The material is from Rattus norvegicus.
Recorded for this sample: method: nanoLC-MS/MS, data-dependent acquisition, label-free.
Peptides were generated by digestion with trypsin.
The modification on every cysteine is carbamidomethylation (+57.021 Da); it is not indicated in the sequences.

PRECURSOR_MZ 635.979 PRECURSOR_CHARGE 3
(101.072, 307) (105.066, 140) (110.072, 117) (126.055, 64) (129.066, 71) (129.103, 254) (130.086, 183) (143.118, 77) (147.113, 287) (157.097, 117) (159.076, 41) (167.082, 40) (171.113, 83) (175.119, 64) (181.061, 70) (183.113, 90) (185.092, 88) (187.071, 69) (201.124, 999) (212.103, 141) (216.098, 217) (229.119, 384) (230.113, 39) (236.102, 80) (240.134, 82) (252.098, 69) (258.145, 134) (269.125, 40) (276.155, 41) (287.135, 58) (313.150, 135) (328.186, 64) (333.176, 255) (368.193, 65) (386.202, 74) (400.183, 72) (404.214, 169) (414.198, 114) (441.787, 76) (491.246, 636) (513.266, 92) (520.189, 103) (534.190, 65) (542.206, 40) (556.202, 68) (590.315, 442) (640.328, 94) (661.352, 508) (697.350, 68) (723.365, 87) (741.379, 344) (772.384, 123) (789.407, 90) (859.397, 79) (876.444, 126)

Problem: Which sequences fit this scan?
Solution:
1. GDIVMTQTPSSQAVSAGEK: 99%

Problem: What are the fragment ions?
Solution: 101.072: imm. Q | 129.103: y1-18 | 130.086: y1-17 | 147.113: y1 | 216.098: SAG internal | 258.145: a3 | 269.125: SQA-18 internal | 276.155: y2 | 287.135: SQA internal | 328.186: DIV internal | 333.176: y3 | 386.202: y4-18 | 400.183: PSSQ internal | 404.214: y4 | 414.198: QTPS internal | 491.246: y5 | 590.315: y6 | 661.352: y7 | 772.384: y8-17 | 789.407: y8 | 876.444: y9

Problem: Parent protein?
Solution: Ig-like domain-containing protein (Igkvl6, F1M1R0), residues 51 to 69 (other genes whose proteins hold it: 1).

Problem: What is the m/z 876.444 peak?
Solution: m/z 876.444 is labelled y9, which refers to the last 9 residues (SQAVSAGEK), charge 1+.